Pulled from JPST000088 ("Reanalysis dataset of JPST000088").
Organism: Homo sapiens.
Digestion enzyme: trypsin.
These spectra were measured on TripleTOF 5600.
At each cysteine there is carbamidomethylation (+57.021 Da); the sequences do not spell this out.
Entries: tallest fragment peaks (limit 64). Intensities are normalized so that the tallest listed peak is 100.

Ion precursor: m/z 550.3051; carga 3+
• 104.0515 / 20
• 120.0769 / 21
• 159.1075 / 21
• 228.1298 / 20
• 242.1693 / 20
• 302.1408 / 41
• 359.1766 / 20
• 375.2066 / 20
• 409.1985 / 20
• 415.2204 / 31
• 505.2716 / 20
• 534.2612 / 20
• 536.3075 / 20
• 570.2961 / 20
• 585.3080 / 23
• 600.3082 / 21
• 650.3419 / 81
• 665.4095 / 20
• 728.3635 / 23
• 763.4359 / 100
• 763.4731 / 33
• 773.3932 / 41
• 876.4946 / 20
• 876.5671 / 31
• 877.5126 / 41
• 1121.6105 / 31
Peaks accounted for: y4 at 536.3075; y5 +N at 650.3419; y6 +L at 763.4359; y9 +NML at 1121.6105; b4 at 415.2204; b7 +INM at 773.3932; internal INM at 359.1766; internal LNF at 375.2066; Imm-M at 104.0515
Peptide call: SVDIINMLLNFEIK
Confidence: highly likely
PTMs: none
Elemental formula: C75H125N17O22S
Calculated monoisotopic mass: 1647.8906 Da
Error: +1.8 ppm
Intensity explained: 47%
Cleavages seen: 6 of 13
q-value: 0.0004
Organism: Homo sapiens
Precursor neutral mass: 1647.893 Da
Stretches of unproven order: S1-I4, N6-M7, F11-K14